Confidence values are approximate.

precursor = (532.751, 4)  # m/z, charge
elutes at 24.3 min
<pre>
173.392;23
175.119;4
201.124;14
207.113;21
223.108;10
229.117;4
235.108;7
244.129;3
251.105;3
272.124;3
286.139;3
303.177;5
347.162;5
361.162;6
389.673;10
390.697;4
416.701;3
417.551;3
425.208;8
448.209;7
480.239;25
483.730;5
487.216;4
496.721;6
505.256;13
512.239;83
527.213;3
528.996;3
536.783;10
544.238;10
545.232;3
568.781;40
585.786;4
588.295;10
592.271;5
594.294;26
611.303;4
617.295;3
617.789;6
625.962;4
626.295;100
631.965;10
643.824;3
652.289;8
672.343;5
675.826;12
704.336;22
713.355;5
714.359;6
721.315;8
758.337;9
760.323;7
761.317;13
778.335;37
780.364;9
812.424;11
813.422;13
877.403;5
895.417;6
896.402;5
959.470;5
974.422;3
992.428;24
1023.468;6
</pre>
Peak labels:
626.295 → y_11^2
512.239 → y_9^2
568.781 → y_10^2
778.335 → b_7
594.294 → y_11-64^2
480.239 → y_9-64^2
992.428 → b_9
704.336 → y_13^2
207.113 → a_2
201.124 → DL-28 internal
505.256 → y_4
761.317 → b_7-17
675.826 → y_12^2
588.295 → y_5-64
536.783 → y_10-64^2
389.673 → b_7^2
631.965 → y_17^3
652.289 → y_5
721.315 → b_6
760.323 → b_7-18
448.209 → y_7^2
235.108 → b_2
496.721 → b_9^2
895.417 → y_7
617.789 → y_11-17^2
361.162 → b_6^2
1023.468 → y_9
592.271 → b_5
959.470 → y_9-64
877.403 → b_8
483.730 → y_8^2
303.177 → y_2
672.343 → y_13-64^2
390.697 → y_6^2
487.216 → KDNE internal
175.119 → y_1
229.117 → DL internal
617.295 → b_12^2
272.124 → GVD internal
286.139 → EGV internal
244.129 → KD internal
974.422 → b_9-18
Top candidate: SFKDNEGVDLGADKM(+15.99)AMQR
How sure: high, 95%
Modified residues: oxidation on M15 | Calculated mass: 2126.9725 Da | Explained intensity: 80% | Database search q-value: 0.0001

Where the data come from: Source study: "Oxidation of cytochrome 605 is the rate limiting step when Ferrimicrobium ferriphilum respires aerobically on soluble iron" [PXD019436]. The sample is from Ferrimicrobium acidiphilum DSM 19497. The sample: run type: fraction series; strain: DSM 19497; material: cells; fraction: basic reverse phase fraction 05. The sample was digested using trypsin. Instrument = Orbitrap Fusion; fragmentation = HCD.